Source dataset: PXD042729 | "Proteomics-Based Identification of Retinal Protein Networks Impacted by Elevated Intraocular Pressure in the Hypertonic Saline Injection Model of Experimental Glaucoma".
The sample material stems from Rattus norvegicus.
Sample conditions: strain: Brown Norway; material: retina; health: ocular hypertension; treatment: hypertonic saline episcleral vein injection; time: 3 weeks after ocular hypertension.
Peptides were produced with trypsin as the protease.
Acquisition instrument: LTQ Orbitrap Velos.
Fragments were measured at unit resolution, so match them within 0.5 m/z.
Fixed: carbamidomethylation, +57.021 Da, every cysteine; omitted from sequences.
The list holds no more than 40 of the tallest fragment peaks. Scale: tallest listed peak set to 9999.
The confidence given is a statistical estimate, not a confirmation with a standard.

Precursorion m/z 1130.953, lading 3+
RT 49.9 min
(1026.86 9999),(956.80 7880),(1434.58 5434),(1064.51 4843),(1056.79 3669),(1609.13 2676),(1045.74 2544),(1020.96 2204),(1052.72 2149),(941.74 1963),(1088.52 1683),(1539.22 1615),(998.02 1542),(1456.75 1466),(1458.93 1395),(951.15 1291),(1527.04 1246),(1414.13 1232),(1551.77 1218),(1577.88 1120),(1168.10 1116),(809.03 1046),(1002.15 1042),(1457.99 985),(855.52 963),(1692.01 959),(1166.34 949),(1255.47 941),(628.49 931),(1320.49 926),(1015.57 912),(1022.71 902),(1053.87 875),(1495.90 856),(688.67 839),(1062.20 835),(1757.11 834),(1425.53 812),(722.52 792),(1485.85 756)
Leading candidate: ISLPLPNFSSLNLRETNLESLPLVDTHSKR - strong, 90%
Share of listed intensity explained: 63%
Bond coverage: 9 of 29
Observed mass: 3389.837 Da
Peaks accounted for: {"628.49": "y(5)+", "1052.72": "y(9)+", "855.52": "y(15)++", "998.02": "y(17)++", "1255.47": "y(22)++", "1434.58": "y(25)++", "956.80": "y(25)+++", "1026.86": "y(27)+++", "1064.51": "y(28)+++", "1056.79": "b(10)+", "1045.74": "y(18)-H2O++", "1425.53": "y(25)-H2O++", "941.74": "a(9)+", "1609.13": "y(14)+ or b(29)++", "1053.87": "y(9)+ 13C"}